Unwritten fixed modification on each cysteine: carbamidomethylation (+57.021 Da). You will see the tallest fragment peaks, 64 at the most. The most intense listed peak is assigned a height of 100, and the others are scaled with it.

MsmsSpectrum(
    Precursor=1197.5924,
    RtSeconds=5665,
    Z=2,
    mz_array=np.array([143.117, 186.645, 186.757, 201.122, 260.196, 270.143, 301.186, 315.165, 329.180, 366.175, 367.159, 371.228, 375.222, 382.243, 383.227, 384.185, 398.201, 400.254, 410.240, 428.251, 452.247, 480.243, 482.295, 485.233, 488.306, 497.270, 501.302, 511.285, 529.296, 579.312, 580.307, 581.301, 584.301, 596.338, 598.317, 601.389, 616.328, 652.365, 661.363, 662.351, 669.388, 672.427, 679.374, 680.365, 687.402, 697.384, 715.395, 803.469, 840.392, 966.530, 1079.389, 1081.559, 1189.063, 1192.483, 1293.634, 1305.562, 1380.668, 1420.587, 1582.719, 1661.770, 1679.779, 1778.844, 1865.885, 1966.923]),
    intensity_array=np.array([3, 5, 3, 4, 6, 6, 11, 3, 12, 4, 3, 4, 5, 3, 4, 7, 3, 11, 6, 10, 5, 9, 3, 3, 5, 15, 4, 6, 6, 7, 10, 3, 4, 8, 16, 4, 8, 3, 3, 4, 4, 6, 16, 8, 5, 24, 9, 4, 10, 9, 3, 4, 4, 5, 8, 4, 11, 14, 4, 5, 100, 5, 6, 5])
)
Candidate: GTGIVTSVPSDSPDDYMALLDLK
Match confidence: almost certain
Molecular formula: C104H168N24O38S; Calculated monoisotopic mass: 2393.1672 Da; Share of listed intensity explained: 65%; Backbone bonds with an ion: 16 of 22; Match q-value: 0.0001
Explained peaks:
1679.779	y15
697.384	b8-H2O
598.317	b7-H2O
329.180	b4
301.186	a4
400.254	a5
1380.668	y12
840.392	y15²⁺
428.251	b5
715.395	b8
966.530	y8
616.328	b7
1293.634	y11
672.427	y6
1865.885	y17
260.196	y2
511.285	b6-H2O
410.240	b5-H2O
529.296	b6
375.222	y3
488.306	y4
1661.770	y15-H2O
1778.844	y16
687.402	a8
1966.923	y18
201.122	int. VT
601.389	y5
1081.559	y9
1582.719	y14
803.469	y7
371.228	int. TGIV
1189.063	prec-NH3²⁺
501.302	a6

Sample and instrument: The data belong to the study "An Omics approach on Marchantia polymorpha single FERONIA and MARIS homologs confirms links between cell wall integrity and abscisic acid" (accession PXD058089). The sample originates from Marchantia polymorpha. Sample details: run type: fraction series; material: thallus with rhizoids; pooled conditions: Tak-1, Tak-2, Mpfer-1, Mpmri-1; extract: strong cation exchange fractionation; fraction: SCX fraction 5. The enzyme used for digestion was trypsin. The fragmentation method was HCD, and the measurements were made on Q Exactive Plus.